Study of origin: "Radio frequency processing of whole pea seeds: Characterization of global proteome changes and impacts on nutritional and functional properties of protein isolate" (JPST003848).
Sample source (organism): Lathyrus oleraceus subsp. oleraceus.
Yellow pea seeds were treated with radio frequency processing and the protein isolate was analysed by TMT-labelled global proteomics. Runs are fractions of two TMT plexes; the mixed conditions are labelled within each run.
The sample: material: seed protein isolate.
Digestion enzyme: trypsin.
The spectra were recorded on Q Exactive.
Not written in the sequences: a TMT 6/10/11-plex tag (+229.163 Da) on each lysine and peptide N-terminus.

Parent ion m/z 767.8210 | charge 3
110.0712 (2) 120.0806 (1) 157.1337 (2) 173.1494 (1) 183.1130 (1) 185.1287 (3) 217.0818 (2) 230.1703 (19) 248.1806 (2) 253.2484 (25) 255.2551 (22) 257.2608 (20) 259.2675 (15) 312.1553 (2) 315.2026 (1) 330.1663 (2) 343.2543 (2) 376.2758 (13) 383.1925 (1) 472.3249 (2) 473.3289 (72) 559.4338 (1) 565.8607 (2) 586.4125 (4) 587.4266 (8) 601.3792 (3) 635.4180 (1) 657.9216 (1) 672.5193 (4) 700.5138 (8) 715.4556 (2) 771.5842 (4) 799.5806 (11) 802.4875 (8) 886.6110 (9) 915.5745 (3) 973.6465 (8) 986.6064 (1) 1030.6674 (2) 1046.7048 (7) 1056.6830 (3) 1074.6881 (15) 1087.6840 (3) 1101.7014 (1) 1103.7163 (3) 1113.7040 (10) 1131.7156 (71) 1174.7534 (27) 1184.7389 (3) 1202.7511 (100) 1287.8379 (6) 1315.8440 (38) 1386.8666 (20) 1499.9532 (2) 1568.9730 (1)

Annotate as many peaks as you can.
y1 (376.2758), y2 (473.3289), y3 (586.4125), y4 (715.4556), y5 (802.4875), y6 (915.5745), y7 (986.6064), b1 (587.4266), b2 (700.5138), b3 (799.5806), b4 (886.6110), b5 (973.6465), b6 (1074.6881), b7 (1131.7156), b8 (1202.7511), b9 (1315.8440), b10 (1386.8666), b11 (1499.9532), b6-H2O (1056.6830), b7-H2O (1113.7040), b8-H2O (1184.7389), b12-H2O (1568.9730), a1 (559.4338), a2 (672.5193), a3 (771.5842), a6 (1046.7048), a7 (1103.7163), a8 (1174.7534), a9 (1287.8379), int(AL-CO) (157.1337), int(AL) (185.1287), int(SE) (217.0818), int(LSE-H2O) (312.1553), int(LSE) (330.1663), intact tag (230.1703)

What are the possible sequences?
KIVSSTGALALSEIPK
Confidence in the match: 0.99
Alternatives: -

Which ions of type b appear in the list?
b1, b2, b3, b4, b5, b6, b7, b8, b9, b10 and b11.

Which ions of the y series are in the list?
y1, y2, y3, y4, y5, y6 and y7.